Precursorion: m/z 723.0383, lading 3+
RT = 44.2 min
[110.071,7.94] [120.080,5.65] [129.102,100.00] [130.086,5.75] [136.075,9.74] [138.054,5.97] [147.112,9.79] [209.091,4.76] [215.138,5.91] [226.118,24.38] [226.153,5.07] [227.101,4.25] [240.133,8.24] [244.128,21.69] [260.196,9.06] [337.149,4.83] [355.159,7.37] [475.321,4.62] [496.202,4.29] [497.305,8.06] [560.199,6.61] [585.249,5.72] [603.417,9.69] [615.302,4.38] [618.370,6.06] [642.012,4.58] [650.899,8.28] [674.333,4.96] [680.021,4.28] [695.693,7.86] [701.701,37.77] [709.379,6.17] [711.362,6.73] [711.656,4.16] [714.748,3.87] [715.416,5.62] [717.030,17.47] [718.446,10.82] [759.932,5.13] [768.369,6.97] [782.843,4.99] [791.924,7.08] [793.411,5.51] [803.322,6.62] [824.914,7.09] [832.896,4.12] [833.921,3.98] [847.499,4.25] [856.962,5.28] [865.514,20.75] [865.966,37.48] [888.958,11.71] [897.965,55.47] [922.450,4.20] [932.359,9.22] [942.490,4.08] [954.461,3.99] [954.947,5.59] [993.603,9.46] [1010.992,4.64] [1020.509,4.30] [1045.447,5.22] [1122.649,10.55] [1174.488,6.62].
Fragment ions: y1 147.112 | y2 260.196 | y4 475.321 | y5 603.417 | y6 718.446 | y7 865.514 | y8 993.603 | y8(2+) 497.305 | y9 1122.649 | y10(2+) 618.370 | y13(2+) 791.924 | y15(2+) 897.965 | y17(3+) 680.021 | b5 585.249 | b7 803.322 | b8 932.359 | b9 1045.447 | b10 1174.488 | b13(2+) 782.843 | b16(2+) 954.461 | b17(2+) 1010.992 | y1-H2O 129.102 | y1-NH3 130.086 | y7-H2O 847.499 | y13-CH4SO(2+) 759.932 | y15-CH4SO(2+) 865.966 | y15-H2O(2+) 888.958 | b3-H2O 355.159 | b4-NH3(2+) 227.101 | parent-CH4SO(3+) 701.701 | parent-H2O(3+) 717.030 | int. PDM[Oxidation]AE 560.199 | imm. F 120.080
Plausible peptides: {"[Acetyl]-SDKPDM[Oxidation]AEIEKFDKSKLK": "99%"}
Theoretical neutral mass: 2166.0878 Da
Bonds covered: 13 of 17
Protein: Thymosin beta-4 (TMSB4X, P62328)
Location: 2-19
Taxon: Homo sapiens
Observed mass: 2166.093 Da
Order not fixed by the main ion series: D2-K3, P4-D5, M6-A7, S15-K16

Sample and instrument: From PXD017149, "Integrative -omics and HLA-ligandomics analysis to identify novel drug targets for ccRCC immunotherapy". Sample species: Homo sapiens. Conditions of this sample: material: tumor tissue; clinical group: clear cell renal cell carcinoma; extract: HLA class II peptides (Tü39 and L243 immunoprecipitation). These are peptides measured without any protease digest. Precursors were fragmented using HCD; instrument: LTQ Orbitrap.